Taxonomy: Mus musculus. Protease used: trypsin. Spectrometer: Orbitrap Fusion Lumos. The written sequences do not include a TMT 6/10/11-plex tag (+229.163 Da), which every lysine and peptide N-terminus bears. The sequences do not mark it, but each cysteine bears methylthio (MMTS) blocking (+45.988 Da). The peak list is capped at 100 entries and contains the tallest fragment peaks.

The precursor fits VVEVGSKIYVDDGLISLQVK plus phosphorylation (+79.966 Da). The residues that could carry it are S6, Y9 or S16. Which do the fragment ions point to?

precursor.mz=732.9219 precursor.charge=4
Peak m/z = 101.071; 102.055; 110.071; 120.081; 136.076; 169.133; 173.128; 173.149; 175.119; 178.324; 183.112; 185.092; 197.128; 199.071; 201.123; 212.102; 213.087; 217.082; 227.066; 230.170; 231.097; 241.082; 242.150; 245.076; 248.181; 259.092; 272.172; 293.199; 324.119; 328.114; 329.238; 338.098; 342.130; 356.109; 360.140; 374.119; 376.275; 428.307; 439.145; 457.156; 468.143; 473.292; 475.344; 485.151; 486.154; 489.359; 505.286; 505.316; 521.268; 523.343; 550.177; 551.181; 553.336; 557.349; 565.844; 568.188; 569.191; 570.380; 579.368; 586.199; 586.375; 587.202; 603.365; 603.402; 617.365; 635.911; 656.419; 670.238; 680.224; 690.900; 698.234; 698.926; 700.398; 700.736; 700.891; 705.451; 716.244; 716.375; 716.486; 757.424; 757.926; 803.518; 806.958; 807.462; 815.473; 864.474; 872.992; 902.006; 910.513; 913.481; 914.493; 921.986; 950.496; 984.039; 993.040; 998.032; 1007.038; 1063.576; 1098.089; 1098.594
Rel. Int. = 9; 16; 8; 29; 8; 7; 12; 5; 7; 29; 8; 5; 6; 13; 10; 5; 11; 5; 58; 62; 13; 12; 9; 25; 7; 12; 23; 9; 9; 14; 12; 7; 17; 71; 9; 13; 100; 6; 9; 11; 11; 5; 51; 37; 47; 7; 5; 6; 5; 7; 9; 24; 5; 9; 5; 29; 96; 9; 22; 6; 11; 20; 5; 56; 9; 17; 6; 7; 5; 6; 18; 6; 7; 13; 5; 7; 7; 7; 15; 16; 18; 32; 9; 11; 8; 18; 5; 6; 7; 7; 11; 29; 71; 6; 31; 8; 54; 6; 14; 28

Site assignment: Y9 (VVEVGSKIY[+79.9663]VDDGLISLQVK). The assignment to Y9 agrees with b7^2 at 579.368 and b8^2 at 635.911, while the assignment to S6 does not. Putting the modification on Y9 matches y5 at 803.518, b13^2 at 950.496 and b14^2 at 1007.038; putting it on S16 does not.

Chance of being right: 0.99
Peak assignments: 376.275 -> y1, 475.344 -> y2, 603.402 -> y3, 716.486 -> y4, 803.518 -> y5, 329.238 -> b1, 428.307 -> b2, 557.349 -> b3, 656.419 -> b4, 579.368 -> b7^2, 635.911 -> b8^2, 757.424 -> b9^2, 806.958 -> b10^2, 864.474 -> b11^2, 921.986 -> b12^2, 950.496 -> b13^2, 1007.038 -> b14^2, 1063.576 -> b15^2, 586.375 -> y3-NH3, 913.481 -> b12-NH3^2, 998.032 -> b14-H2O^2, 1098.089 -> b16-H2O^2, 101.071 -> immonium Q, 102.055 -> immonium E, 136.076 -> immonium Y, 230.170 -> intact tag, 757.926 -> b9^2 13C, 807.462 -> b10^2 13C, 1098.594 -> b16-H2O^2 13C